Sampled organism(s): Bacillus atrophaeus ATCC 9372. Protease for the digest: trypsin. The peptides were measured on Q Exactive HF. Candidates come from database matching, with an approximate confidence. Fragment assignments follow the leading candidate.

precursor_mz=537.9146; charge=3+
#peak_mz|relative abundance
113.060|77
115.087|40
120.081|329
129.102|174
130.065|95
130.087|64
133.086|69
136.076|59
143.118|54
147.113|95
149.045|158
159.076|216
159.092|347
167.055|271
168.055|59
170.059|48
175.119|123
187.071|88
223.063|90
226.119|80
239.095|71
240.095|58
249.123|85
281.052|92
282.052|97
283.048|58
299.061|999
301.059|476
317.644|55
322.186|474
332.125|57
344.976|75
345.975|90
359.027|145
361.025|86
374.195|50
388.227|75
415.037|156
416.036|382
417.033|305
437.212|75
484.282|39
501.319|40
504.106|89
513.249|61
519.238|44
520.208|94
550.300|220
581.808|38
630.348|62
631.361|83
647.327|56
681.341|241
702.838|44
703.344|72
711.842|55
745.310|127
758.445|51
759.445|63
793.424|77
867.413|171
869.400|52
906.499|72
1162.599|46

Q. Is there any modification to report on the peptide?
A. Yes, it has oxidation on M1.

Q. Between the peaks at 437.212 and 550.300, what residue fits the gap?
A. Taking the difference yields 113.088, in agreement with leucine or isoleucine (L/I), residue mass 113.084.

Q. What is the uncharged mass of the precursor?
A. 1610.722 Da; that is (m/z − 1.00728) times 3.

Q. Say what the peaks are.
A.
- 175.12: y1+ +R
- 322.19: y2+ +F
- 437.21: y3+ +D
- 550.30: y4+ +L
- 681.34: y5+ +M
- 867.41: y6+ +W
- 520.21: b4+
- 745.31: b6+ +PQ
- 120.08: immonium F
- 159.09: immonium W

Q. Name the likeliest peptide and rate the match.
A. M[+15.9949]KDEPQWMLDFR
Confidence in the match: confident

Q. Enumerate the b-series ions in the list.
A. b4 and b6.